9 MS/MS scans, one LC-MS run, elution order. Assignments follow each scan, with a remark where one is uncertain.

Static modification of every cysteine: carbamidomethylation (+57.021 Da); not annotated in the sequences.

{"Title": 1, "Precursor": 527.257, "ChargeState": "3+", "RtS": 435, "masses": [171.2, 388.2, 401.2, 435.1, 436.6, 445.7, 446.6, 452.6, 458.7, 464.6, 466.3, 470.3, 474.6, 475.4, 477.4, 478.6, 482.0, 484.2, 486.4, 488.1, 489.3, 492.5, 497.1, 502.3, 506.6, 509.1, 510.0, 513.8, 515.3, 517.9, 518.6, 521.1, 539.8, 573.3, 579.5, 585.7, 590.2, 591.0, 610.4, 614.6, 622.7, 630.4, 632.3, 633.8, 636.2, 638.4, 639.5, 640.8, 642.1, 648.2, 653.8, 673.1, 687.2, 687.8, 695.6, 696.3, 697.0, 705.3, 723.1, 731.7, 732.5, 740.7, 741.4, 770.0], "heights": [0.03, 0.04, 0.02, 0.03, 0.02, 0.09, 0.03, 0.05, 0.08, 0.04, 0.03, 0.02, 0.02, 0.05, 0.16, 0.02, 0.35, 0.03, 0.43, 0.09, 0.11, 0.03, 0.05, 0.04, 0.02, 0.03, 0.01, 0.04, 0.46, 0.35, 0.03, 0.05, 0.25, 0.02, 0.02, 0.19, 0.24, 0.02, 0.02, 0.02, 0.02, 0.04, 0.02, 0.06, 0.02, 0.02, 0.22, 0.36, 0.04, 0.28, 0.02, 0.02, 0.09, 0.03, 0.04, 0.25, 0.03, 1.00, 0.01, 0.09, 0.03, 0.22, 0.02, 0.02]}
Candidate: VAETTTSN(+0.98)NATDAKR (0.80); else VAETTTSNN(+0.98)ATDAKR (0.10)
The site of the modification is ambiguous.
Peaks accounted for, assuming the first:
489.3: y4
445.7: y8(2+)
539.8: y10(2+)
640.8: y12(2+)
705.3: y13(2+)
740.7: y14(2+)
171.2: b2
502.3: b5
639.5: b13(2+)
696.3: y13-H2O(2+)
484.2: b5-H2O
590.2: y5 or y11(2+)

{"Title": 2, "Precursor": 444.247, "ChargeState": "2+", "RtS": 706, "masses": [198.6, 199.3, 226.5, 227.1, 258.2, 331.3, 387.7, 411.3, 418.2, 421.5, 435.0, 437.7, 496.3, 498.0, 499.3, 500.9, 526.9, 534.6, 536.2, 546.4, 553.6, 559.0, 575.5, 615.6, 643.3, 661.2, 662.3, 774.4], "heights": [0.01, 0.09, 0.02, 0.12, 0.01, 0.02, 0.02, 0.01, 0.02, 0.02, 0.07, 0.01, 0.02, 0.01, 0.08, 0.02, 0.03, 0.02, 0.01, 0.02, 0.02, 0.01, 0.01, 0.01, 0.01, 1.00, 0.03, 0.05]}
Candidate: LLN(+0.98)GASSPK (0.99)
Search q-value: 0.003
Peaks accounted for:
546.4: y6
661.2: y7
774.4: y8
387.7: y8(2+)
227.1: b2
199.3: a2
662.3: y7 13C

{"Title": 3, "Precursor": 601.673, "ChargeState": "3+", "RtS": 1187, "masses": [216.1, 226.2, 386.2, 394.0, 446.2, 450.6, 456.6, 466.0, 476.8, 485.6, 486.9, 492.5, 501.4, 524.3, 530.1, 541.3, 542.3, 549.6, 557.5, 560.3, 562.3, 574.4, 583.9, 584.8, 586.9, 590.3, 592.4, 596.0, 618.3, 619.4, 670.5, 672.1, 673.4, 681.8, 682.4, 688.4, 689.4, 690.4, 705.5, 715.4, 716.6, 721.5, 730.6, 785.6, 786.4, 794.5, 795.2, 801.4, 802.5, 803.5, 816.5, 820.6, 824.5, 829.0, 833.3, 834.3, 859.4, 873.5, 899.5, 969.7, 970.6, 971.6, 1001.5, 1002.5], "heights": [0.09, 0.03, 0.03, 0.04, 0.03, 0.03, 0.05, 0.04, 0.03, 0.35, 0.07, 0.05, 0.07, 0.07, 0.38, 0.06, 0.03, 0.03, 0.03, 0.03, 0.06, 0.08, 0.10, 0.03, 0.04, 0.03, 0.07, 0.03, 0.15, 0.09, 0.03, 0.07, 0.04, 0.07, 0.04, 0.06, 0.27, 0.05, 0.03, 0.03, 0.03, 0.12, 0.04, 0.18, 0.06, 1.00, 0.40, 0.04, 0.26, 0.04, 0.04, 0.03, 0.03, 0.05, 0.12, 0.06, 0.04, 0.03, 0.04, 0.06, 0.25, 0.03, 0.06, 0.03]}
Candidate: TNPKTYQPALN(+0.98)KSLVK (0.95)
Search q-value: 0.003
Peaks accounted for:
574.4: y5
689.4: y6
802.5: y7
873.5: y8
970.6: y9
485.6: y9(2+)
794.5: y14(2+)
530.1: y14(3+)
216.1: b2
833.3: b7
1001.5: b9
501.4: b9(2+)
829.0: b15(2+)
688.4: b6-NH3
785.6: y14-H2O(2+) or y7-NH3
690.4: y6 13C
803.5: y7 13C
834.3: b7 13C
971.6: y9 13C
1002.5: b9 13C

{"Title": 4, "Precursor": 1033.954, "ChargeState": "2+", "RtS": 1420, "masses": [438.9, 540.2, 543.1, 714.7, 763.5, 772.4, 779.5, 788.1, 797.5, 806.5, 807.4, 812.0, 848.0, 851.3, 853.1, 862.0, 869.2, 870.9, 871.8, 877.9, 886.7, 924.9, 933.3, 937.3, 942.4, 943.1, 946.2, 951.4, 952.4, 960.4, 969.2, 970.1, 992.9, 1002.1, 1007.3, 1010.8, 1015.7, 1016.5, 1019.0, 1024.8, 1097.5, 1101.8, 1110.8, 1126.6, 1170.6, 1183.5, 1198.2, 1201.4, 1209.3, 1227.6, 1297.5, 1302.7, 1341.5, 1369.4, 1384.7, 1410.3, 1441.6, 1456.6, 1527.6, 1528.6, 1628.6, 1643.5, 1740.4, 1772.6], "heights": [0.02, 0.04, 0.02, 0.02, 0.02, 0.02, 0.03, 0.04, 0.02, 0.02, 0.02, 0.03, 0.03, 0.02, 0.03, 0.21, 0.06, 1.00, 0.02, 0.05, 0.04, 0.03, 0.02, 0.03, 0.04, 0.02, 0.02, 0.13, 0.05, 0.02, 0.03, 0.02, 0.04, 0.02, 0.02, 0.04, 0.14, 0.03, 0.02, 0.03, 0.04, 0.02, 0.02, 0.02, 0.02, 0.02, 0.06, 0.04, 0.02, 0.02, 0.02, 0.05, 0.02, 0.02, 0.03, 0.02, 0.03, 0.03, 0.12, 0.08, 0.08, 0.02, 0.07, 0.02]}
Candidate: YYPDSGSVTKENS(+27.99)ATGSFE (0.85)
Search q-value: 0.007
Peaks accounted for:
438.9: y4
540.2: y5
969.2: y9
1097.5: y10
1384.7: y13
1441.6: y14
870.9: y17(2+)
869.2: b8
1227.6: b11
1341.5: b12
1456.6: b13
1527.6: b14
1628.6: b15
1772.6: b17
862.0: y17-H2O(2+)
851.3: b8-H2O
1209.3: b11-H2O
942.4: a9
951.4: y9-H2O or b18-H2O(2+)
1024.8: prec-H2O(2+)
970.1: y9 13C

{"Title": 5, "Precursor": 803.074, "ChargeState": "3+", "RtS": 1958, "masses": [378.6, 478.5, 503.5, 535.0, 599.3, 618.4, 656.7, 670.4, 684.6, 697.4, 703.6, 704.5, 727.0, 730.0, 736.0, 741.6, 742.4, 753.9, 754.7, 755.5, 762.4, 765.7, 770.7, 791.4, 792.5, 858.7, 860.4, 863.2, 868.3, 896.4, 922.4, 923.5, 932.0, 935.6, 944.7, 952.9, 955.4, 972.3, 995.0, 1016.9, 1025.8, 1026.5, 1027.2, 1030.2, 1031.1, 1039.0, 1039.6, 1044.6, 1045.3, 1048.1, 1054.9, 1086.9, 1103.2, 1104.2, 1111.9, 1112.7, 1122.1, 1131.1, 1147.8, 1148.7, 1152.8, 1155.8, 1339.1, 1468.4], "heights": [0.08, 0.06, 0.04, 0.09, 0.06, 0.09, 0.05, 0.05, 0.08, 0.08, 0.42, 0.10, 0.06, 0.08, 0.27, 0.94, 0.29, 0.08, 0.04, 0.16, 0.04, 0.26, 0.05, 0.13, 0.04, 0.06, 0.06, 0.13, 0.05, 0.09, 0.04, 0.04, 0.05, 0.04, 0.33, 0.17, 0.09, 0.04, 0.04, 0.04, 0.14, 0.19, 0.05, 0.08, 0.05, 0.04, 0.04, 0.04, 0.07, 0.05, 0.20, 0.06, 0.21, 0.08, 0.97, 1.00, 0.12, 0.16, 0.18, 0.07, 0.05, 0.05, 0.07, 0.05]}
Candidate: LAN(+0.98)GYYNAARDELSIHDLATAK (0.55); else LANGYYN(+0.98)AARDELSIHDLATAK (0.20)
The site of the modification is ambiguous.
Peaks accounted for, assuming the first:
503.5: y5
618.4: y6
755.5: y7
955.4: y9
478.5: y9(2+)
535.0: y10(2+)
599.3: y11(2+)
863.2: y16(2+)
944.7: y17(2+)
1026.5: y18(2+)
684.6: y18(3+)
1054.9: y19(2+)
703.6: y19(3+)
1111.9: y20(2+)
741.6: y20(3+)
1147.8: y21(2+)
765.7: y21(3+)
670.4: b12(2+)
727.0: b13(2+)
952.9: b17(2+)
1045.3: b19(2+)
1131.1: b21(2+)
1103.2: y20-H2O(2+)
922.4: b9-NH3
1122.1: b21-H2O(2+)

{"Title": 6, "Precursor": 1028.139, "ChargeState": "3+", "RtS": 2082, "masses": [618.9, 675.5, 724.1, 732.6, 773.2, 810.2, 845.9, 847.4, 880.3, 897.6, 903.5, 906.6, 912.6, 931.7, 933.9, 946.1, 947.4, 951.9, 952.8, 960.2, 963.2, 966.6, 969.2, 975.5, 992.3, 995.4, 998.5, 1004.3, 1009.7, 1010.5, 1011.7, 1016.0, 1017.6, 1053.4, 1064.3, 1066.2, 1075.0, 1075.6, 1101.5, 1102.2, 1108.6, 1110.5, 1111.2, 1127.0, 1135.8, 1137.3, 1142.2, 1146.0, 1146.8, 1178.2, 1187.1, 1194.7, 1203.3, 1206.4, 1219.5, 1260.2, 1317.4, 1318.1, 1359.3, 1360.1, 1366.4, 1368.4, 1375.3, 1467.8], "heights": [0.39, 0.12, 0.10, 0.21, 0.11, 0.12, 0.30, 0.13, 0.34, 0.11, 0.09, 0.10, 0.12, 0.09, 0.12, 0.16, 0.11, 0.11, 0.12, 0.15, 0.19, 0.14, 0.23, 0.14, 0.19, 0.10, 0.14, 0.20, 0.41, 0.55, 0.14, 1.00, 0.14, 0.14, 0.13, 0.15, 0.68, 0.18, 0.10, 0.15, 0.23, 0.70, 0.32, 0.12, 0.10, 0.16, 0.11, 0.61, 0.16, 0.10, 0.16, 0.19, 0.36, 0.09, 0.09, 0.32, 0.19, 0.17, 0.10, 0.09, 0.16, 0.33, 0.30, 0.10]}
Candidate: ASSTTDNNAANDNDNLNIKIDGNFNDWK selected as M+1 (0.95)
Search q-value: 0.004
Peaks accounted for:
880.3: y7
995.4: y8
1108.6: y9
618.9: y10(2+)
675.5: y11(2+)
732.6: y12(2+)
845.9: y14(2+)
903.5: y15(2+)
1075.0: y18(2+)
1110.5: y19(2+)
1146.0: y20(2+)
1203.3: y21(2+)
1260.2: y22(2+)
1368.4: y24(2+)
1004.3: y27(3+)
810.2: b16(2+)
1187.1: b23(2+)
1375.3: b26(2+)
1178.2: b23-H2O(2+)
1101.5: b21(2+) or y19-H2O(2+)
1317.4: y23(2+) or b25(2+)

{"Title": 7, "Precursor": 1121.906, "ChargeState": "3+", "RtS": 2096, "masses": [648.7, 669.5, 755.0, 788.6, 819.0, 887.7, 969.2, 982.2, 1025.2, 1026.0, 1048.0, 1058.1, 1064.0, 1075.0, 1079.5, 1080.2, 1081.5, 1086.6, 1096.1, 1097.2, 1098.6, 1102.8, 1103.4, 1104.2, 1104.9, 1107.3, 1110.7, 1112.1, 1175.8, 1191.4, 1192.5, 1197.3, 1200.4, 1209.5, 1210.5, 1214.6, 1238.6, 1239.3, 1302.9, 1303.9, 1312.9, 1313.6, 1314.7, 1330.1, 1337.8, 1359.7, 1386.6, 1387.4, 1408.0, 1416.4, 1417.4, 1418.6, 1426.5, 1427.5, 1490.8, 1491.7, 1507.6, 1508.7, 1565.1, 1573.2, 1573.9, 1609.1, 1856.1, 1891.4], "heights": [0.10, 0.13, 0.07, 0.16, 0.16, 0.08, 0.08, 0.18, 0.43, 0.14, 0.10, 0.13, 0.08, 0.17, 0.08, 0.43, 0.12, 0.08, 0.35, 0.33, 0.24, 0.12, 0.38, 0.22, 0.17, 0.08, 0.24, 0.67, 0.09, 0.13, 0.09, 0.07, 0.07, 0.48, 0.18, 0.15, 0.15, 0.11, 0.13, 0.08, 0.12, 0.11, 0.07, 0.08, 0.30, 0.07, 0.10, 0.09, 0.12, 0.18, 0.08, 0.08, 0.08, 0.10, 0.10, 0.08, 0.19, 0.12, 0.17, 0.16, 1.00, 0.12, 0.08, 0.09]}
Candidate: SSDNQLNKEVVVINSVEGIKINYNNGSNDAK selected as M+1 (0.95)
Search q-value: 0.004
Peaks accounted for:
982.2: y9
1096.1: y10
1209.5: y11
1337.8: y12
669.5: y12(2+)
1507.6: y14
819.0: y15(2+)
969.2: y18(2+)
1075.0: y20(2+)
1238.6: y23(2+)
1302.9: y24(2+)
1359.7: y25(2+)
1416.4: y26(2+)
1214.6: b11
1313.6: b12
1426.5: b13
1330.1: b24(2+)
1386.6: b25(2+)
1573.2: b29(2+)
1609.1: b30(2+)
1086.6: y30-H2O(3+)
1197.3: b11-NH3
1025.2: y28(3+) or y19(2+)
1191.4: b22(2+) or y11-H2O
1210.5: y11 13C
1314.7: b12 13C
1508.7: y14 13C

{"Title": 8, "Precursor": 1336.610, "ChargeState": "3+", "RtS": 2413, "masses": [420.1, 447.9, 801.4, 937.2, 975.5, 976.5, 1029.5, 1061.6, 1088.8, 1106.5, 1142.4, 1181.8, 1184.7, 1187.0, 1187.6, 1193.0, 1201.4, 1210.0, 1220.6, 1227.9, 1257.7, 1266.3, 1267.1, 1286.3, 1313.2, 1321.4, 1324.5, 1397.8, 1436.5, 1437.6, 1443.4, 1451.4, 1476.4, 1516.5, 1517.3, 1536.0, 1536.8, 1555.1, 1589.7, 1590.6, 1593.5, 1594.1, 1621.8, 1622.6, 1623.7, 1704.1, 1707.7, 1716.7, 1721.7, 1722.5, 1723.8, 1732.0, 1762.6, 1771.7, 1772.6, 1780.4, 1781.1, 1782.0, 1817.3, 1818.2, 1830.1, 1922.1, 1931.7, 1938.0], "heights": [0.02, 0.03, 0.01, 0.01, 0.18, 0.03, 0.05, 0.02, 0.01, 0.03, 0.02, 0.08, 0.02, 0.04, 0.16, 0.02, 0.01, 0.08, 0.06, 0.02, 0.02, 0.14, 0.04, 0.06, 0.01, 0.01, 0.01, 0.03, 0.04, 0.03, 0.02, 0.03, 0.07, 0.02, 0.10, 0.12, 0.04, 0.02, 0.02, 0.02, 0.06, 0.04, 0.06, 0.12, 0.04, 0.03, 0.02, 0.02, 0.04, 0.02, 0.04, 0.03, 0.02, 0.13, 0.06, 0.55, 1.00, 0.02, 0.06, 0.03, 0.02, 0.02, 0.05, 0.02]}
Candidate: YGQVPGYGDYNFDIGGQKYYVWSN(+0.98)EMPSSQSDGAVK (0.75); else YGQVPGYGDYNFDIGGQKYYVWSNEMPSSQSDGAVK selected as M+1 (0.15)
A deamidated peptide is hard to tell from a heavier isotope of the unmodified one.
Peaks accounted for, assuming the first:
975.5: y10
1106.5: y11
1210.0: y22(2+)
1266.3: y23(2+)
1397.8: y25(2+)
1536.0: y27(2+)
1622.6: y29(2+)
1704.1: y30(2+)
1781.1: y32(2+)
1187.6: y32(3+)
1220.6: y33(3+)
1286.3: b22(2+)
1517.3: b26(2+)
1771.7: y32-H2O(2+)
976.5: y10 13C

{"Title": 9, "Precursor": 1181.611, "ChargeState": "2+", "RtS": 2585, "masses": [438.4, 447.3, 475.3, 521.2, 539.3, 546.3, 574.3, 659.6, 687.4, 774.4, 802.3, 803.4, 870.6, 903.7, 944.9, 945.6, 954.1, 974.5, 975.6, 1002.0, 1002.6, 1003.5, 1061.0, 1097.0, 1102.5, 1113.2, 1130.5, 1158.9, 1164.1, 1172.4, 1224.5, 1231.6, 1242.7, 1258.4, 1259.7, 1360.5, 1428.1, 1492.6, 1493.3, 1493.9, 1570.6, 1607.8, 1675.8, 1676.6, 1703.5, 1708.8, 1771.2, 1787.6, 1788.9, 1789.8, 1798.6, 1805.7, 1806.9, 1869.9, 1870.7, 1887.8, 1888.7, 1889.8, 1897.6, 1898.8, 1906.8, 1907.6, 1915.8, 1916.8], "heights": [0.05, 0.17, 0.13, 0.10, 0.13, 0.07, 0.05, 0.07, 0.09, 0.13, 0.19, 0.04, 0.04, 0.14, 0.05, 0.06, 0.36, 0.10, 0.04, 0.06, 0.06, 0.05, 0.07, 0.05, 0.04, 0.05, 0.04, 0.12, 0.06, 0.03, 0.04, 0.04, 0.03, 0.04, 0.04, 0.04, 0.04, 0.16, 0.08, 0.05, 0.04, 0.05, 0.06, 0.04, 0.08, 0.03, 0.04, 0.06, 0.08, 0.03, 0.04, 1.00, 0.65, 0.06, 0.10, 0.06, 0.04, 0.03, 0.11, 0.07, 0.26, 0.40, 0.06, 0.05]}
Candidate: LGATITPTDSFQQSIDLVS(+27.99)QGR (0.70); else LGATITPTDSFQQS(+27.99)IDLVSQGR (0.10)
The site of the modification is ambiguous.
Peaks accounted for, assuming the first:
475.3: y4
574.3: y5
687.4: y6
802.3: y7
1002.6: y9
1130.5: y10
1492.6: y13
1607.8: y14
1708.8: y15
1805.7: y16
903.7: y16(2+)
1906.8: y17
954.1: y17(2+)
1061.0: y19(2+)
1360.5: b13
1675.8: b16
1788.9: b17
1887.8: b18
438.4: b5-H2O
539.3: b6-H2O
1869.9: b18-H2O
1870.7: b18-NH3
1172.4: prec-H2O(2+)
803.4: y7 13C
1003.5: y9 13C
1789.8: b17 13C
1806.9: y16 13C
1888.7: b18 13C

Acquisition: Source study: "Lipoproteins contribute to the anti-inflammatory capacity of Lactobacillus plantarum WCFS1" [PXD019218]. Sample organism: Lactiplantibacillus plantarum WCFS1. Lactobacillus plantarum WCFS1 wild type and its lgt (prolipoprotein diacylglyceryl transferase) deletion mutant were compared by proteomics of culture supernatant proteins. The aim was to see how loss of lipoprotein acylation changes the secreted proteins, including release of lipoproteins. Culture supernatant proteins TCA-precipitated, SDS-PAGE, five gel slices per sample, in-gel trypsin digestion, C18 cleanup, nanoLC (EASY-nLC) on LTQ Orbitrap XL, label-free quantitation. Experimental condition: strain: WCFS1; material: culture supernatant proteins; medium: chemically defined medium; extract: TCA precipitation, SDS-PAGE gel slices; genotype: lgt deletion mutant; fraction: gel slice 5. Proteins were subjected to digestion with trypsin. Fragmentation used: CID. MS2 resolution: low (0.5 m/z tolerance).